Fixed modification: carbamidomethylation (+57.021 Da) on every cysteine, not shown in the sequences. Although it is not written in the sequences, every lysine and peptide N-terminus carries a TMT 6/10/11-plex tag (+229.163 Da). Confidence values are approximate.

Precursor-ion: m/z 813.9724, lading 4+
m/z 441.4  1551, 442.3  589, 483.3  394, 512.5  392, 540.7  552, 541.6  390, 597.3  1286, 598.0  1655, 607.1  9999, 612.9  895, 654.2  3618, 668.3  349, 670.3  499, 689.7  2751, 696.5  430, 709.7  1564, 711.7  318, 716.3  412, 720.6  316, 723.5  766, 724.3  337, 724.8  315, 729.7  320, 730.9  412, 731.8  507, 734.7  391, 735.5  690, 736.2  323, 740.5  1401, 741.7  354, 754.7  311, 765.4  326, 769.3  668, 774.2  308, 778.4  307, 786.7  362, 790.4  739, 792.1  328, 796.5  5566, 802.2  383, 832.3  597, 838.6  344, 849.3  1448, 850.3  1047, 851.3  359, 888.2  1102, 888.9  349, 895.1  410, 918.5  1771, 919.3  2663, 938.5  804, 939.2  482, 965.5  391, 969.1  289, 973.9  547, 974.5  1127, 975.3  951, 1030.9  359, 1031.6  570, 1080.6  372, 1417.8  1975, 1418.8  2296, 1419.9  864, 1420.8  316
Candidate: VPVVVLEDILATKPSIASLPMMSLDR
Posterior probability: 0.90
Theoretical neutral mass: 3251.8643 Da | Intensity explained: 28% | Bond coverage: 8 of 25 | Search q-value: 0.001 | Taxon: Mus musculus | Stretches of unproven order: V1-V5, L6-D8, P14-L19, P20-R26
Fragment assignments: 654.2: b10++ | 689.7: b11++ | 709.7: y13++ | 723.5: b5 | 832.3: y7-NH3 | 849.3: y7 | 888.2: y14++ | 918.5: b13++ | 938.5: y15++ | 974.5: y16++ | 1030.9: y17++ | 1080.6: b8 | 1417.8: y13

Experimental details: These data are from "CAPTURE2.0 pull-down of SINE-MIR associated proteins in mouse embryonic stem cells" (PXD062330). organism=Mus musculus. Sample details: strain: embryonic stem cells; material: cells; extract: CAPTURE2.0 biotin pull-down (biotinylated dCas9 with MIR-targeting sgRNAs). Proteolytic enzyme: trypsin. Spectra from Orbitrap Eclipse, fragmentation method CID. Fragment masses are of low resolution, good to about 0.5 m/z.